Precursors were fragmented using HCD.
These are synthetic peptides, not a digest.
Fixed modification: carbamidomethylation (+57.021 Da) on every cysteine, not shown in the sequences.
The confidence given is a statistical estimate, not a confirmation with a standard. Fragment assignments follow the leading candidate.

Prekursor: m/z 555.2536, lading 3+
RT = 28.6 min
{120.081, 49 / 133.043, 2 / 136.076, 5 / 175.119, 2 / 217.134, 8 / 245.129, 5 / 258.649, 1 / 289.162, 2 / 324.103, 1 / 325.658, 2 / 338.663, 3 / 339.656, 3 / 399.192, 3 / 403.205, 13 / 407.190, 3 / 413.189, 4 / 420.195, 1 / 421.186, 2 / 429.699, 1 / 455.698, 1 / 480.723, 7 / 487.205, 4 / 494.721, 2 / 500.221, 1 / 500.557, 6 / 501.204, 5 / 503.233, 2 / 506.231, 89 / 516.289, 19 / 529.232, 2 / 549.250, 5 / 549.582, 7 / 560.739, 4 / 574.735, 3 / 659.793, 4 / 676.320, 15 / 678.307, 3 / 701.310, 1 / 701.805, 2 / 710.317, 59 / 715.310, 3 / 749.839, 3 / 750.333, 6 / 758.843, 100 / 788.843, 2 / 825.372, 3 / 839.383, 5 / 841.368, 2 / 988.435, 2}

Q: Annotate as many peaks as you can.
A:
mz,ion
175.119,y1 +R
289.162,y2 +N
403.205,y3 +N
516.289,y4 +L
258.649,y4(2+)
676.320,y5 +C
338.663,y5(2+)
839.383,y6 +Y
420.195,y6(2+)
659.793,y9(2+) +RYC
710.317,y10(2+) +T
758.843,y11(2+) +P
506.231,y11(3+)
245.129,b2 +FP
825.372,b6
413.189,b6(2+)
988.435,b7 +Y
494.721,b7(2+)
574.735,b8(2+) +C
701.310,y10-H2O(2+)
701.805,y10-NH3(2+)
749.839,y11-H2O(2+)
750.333,y11-NH3(2+)
217.134,a2
549.250,prec-H2O(3+)
549.582,prec-NH3(3+)
324.103,internal-YC
678.307,internal-PTRYC
841.368,internal-PTRYCY
120.081,imm(F)
133.043,imm(C(cam))
136.076,imm(Y)

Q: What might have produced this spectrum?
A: FPTRYCYCLNNR, 0.99